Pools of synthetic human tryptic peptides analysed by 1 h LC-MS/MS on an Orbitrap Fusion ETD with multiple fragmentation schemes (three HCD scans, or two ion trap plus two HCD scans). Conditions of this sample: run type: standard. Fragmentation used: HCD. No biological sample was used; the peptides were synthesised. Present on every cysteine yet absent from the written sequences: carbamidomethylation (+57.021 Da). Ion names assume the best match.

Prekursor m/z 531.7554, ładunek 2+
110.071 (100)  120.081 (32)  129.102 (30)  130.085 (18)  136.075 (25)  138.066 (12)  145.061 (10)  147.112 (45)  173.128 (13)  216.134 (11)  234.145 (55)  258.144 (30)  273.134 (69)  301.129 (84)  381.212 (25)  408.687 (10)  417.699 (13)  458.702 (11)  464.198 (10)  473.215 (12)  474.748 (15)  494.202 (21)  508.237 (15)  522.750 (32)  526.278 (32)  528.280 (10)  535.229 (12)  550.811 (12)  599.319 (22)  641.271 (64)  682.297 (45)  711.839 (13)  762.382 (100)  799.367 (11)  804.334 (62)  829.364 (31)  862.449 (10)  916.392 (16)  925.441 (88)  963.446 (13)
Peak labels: {"147.11": "y1", "234.15": "y2", "381.21": "y3", "528.28": "y4", "599.32": "y5", "762.38": "y6", "925.44": "y7", "301.13": "b2", "464.20": "b3", "535.23": "b4", "682.30": "b5", "829.36": "b6", "916.39": "b7", "458.70": "b7++", "129.10": "y1-H2O", "130.09": "y1-NH3", "216.13": "y2-H2O", "273.13": "a2", "522.75": "p-H2O++", "110.07": "imm(H)", "120.08": "imm(F)", "136.08": "imm(Y)"}
Match: HYYAFFSK
How sure: very high, 99%
Mods: none; Formula: C54H67N11O12; Calculated monoisotopic mass: 1061.4971 Da; Matched intensity: 70%; Order taken from the database: none